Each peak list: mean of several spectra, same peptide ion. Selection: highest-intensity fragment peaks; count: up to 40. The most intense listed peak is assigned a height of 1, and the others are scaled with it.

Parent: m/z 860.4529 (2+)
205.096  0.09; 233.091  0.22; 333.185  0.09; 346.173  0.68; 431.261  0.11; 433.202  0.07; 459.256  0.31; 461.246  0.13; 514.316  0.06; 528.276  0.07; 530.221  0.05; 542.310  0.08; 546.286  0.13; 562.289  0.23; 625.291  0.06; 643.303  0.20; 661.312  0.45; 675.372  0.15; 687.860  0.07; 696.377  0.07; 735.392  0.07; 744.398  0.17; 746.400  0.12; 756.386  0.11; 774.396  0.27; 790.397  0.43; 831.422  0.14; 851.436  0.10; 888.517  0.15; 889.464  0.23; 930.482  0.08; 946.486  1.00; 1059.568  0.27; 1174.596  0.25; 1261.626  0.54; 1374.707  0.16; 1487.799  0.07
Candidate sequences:
- TMLLSDIGVDLTQWK: 0.99
Modifications: none | Chemical formula: C77H126N18O24S | Source protein: Bifunctional aspartokinase/homoserine dehydrogenase 1, chloroplastic (AKHSDH1, P49079) | Organism: Zea mays | Order not fixed by the main ion series: T1-M2, W14-K15
Fragment assignments: {"a2": 205.10, "b2": 233.09, "y2": 333.19, "b3": 346.17, "a4": 431.26, "b4": 459.26, "y3": 461.25, "b5-H2O": 528.28, "b5": 546.29, "y4": 562.29, "b6-H2O": 643.30, "b6": 661.31, "y5": 675.37, "y12++": 687.86, "y13-H2O++": 735.39, "y13++": 744.40, "a7": 746.40, "b7-H2O": 756.39, "b7": 774.40, "y6": 790.40, "b8": 831.42, "prec-H2O++": 851.44, "y7": 889.46, "b9": 930.48, "y8": 946.49, "y9": 1059.57, "y10": 1174.60, "y11": 1261.63, "y12": 1374.71, "y13": 1487.80}

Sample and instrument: Sample species: Zea mays. Fragment ions were generated by CID.